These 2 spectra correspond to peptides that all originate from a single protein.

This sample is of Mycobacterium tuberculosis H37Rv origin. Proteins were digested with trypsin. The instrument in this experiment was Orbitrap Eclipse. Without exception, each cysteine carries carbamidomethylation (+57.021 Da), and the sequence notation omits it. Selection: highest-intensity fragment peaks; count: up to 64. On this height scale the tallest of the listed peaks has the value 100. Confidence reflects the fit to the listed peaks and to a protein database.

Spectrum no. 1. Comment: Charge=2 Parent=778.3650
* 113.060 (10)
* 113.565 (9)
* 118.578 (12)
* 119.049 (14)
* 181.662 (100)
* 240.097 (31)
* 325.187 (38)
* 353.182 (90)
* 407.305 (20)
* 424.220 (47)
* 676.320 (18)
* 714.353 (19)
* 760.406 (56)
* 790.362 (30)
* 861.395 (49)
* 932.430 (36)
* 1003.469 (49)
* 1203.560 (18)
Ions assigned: 240.097 = b2 | 325.187 = a3 | 353.182 = b3 | 424.220 = b4 | 676.320 = y6 | 790.362 = y7 | 861.395 = y8 | 932.430 = y9 | 1003.469 = y10 | 1203.560 = y12
Sequence: [Gln->pyro-Glu]-QQLAEAAANGEDIDK
Match confidence: very high, 99%

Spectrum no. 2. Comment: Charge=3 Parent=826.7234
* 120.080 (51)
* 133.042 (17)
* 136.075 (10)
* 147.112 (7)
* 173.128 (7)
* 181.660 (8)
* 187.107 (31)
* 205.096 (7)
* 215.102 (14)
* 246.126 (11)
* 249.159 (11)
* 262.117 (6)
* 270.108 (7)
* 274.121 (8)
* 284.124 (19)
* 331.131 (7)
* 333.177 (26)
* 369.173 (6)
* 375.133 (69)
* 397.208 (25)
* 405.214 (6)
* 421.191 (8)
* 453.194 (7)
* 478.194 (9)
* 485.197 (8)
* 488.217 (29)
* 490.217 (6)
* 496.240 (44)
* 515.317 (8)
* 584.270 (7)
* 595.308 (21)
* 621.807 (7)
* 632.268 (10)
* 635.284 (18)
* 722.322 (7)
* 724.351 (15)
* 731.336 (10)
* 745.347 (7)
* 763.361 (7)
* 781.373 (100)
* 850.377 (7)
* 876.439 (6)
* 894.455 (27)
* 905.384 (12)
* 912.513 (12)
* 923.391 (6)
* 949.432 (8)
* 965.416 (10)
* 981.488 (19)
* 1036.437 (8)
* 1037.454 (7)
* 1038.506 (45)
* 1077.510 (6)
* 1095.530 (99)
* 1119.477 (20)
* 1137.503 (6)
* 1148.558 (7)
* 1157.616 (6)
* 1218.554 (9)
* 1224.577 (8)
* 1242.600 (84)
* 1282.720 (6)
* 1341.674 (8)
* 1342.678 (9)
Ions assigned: 120.080 = immonium F | 133.042 = immonium C(cam) | 136.075 = immonium Y | 147.112 = y1 | 187.107 = a2 | 205.096 = int. FG | 215.102 = b2 | 246.126 = int. CI-CO | 262.117 = int. FGG | 274.121 = int. CI | 333.177 = y3 | 375.133 = b3 | 405.214 = int. TVFG | 421.191 = int. CIF | 478.194 = int. FSQD | 488.217 = b4 | 496.240 = y4 | 595.308 = y5 | 621.807 = y12++ | 635.284 = b5 | 722.322 = b6 | 724.351 = y6 | 763.361 = y7-H2O | 781.373 = y7 | 850.377 = b7 | 876.439 = y8-H2O | 894.455 = y8 | 981.488 = y9 | 1036.437 = b9 | 1038.506 = y10 | 1095.530 = y11 | 1119.477 = b10-H2O | 1218.554 = b11-H2O | 1242.600 = y12 | 1341.674 = y13 | 1342.678 = y13 isotope
Sequence: DVCIFSQDATVFGGSLGEVYGEK
Match confidence: very high, 99%

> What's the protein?
Biotin-dependent acetyl-/propionyl-coenzyme A carboxylase beta5 subunit (accD5, P9WQH7).

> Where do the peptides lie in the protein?
DVCIFSQDATVFGGSLGEVYGEK (109-131), QQLAEAAANGEDIDK (472-486).

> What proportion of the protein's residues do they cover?
38 of its 548 residues (7%).